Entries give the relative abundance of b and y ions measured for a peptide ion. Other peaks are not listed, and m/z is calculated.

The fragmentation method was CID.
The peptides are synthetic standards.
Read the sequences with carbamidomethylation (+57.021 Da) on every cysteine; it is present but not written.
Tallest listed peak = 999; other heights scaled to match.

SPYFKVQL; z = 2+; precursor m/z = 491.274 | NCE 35
185.092 220 b2
260.160 60 y2
312.163 10 b5^2
348.155 230 b3
359.229 70 y3
399.231 999 y6^2
425.727 250 b7^2
447.758 919 y7^2
487.324 20 y4
495.224 30 b4
623.319 40 b5
634.392 609 y5
722.387 130 b6
797.456 779 y6
850.446 220 b7

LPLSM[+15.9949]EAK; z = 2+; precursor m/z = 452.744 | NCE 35
211.144 70 b2
218.150 80 y2
324.228 20 b3
347.676 50 y6^2
396.202 999 y7^2
494.228 20 y4
581.260 110 y5
687.338 80 b6
694.344 210 y6
758.375 20 b7
791.397 100 y7

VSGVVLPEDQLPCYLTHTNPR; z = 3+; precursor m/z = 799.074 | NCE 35
244.129 10 b3
343.198 50 b4
442.266 30 b5
555.350 100 b6
629.803 20 y10^2
652.403 30 b7
750.375 20 y12^2
781.445 50 b8
920.936 999 y15^2
977.478 430 y16^2
1027.012 579 y17^2
1076.546 20 y18^2
1105.057 80 y19^2
1148.573 20 y20^2

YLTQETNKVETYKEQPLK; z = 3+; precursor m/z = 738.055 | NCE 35
277.155 70 b2
357.250 80 y3
378.202 20 b3
453.258 20 y7^2
485.308 30 y4
489.748 20 b8^2
503.782 110 y8^2
506.261 10 b4
568.303 30 y9^2
614.351 120 y5
617.838 30 y10^2
635.304 30 b5
654.328 20 b11^2
681.885 30 y11^2
742.446 40 y6
789.430 190 y13^2
850.394 20 b7
853.952 280 y14^2
864.428 70 b14^2
905.509 90 y7
917.981 190 y15^2
928.457 120 b15^2
968.505 999 y16^2
978.489 30 b8
1006.557 100 y8
1025.047 80 y17^2
1033.526 100 b17^2
1077.557 30 b9
1135.599 70 y9
1206.600 50 b10
1234.668 30 y10
1307.648 20 b11
1470.711 20 b12

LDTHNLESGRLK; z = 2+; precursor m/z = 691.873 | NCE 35
467.225 40 b4
473.319 40 y4
527.294 160 y9^2
560.352 180 y5
562.278 100 b10^2
577.817 999 y10^2
581.268 80 b5
618.820 130 b11^2
635.331 70 y11^2
802.478 140 y7
823.394 80 b7
910.427 20 b8
916.521 250 y8
1053.580 20 y9
1123.549 30 b10
1236.633 10 b11

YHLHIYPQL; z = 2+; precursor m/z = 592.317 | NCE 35
260.160 30 y2
301.130 60 b2
357.213 689 y3
414.214 40 b3
462.740 50 b7^2
510.785 20 y8^2
520.277 220 y4
526.769 999 b8^2
551.273 50 b4
633.361 20 y5
664.357 250 b5
770.420 20 y6
827.420 979 b6
883.504 60 y7
924.473 40 b7
1052.531 20 b8

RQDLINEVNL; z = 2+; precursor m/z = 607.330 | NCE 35
246.145 300 y2
285.167 10 b2
345.213 80 y3
400.194 20 b3
435.227 160 b7^2
474.256 50 y4
484.762 380 b8^2
513.278 90 b4
541.783 450 b9^2
588.299 180 y5
626.362 400 b5
701.383 50 y6
740.405 120 b6
814.467 10 y7
869.448 340 b7
929.494 10 y8
968.516 999 b8
1082.559 30 b9

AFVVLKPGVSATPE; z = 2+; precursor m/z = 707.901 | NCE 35
219.113 20 b2
245.113 350 y2
318.181 50 b3
346.161 50 y3
417.250 90 b4
443.237 30 y9^2
456.289 20 b9^2
499.779 20 y10^2
504.230 110 y5
530.334 320 b5
535.324 30 b11^2
549.314 70 y11^2
585.848 100 b12^2
598.848 210 y12^2
603.298 70 y6
634.374 999 b13^2
658.429 320 b6
660.320 50 y7
672.382 130 y13^2
755.481 40 b7
757.373 629 y8
812.503 50 b8
885.468 190 y9
911.571 200 b9
998.552 120 y10
1069.641 90 b11
1097.620 50 y11
1170.688 759 b12
1196.688 30 y12
1267.741 70 b13